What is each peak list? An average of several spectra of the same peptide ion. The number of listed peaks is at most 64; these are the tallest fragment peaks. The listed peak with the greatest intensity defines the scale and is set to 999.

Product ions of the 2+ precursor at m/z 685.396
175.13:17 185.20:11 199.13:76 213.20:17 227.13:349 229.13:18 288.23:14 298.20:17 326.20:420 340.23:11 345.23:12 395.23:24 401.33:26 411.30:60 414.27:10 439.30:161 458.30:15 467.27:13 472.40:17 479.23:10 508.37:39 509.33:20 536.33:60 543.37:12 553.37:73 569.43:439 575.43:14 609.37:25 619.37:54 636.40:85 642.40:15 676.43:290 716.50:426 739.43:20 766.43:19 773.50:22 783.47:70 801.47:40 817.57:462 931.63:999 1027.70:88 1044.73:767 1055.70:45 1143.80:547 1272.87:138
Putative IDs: {"PEVLNTFPALLR": "99%"}
Monoisotopic mass: 1368.7765 Da | Backbone bonds with an ion: 11 of 11 | Order not fixed by the main ion series: none
Fragment matches:
175.13 y1
199.13 a2
227.13 b2
288.23 y2
298.20 a3
326.20 b3
401.33 y3
411.30 a4
439.30 b4
472.40 y4
536.33 b5-NH3
553.37 b5
569.43 y5
636.40 b6-H2O
676.43 precursor-H2O++
716.50 y6
773.50 a7
783.47 b7-H2O
801.47 b7
817.57 y7
931.63 y8
1027.70 y9-NH3
1044.73 y9
1143.80 y10
1272.87 y11

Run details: Organism: Rattus norvegicus. Fragmentation type: CID. Fragment tolerance: 0.5 m/z.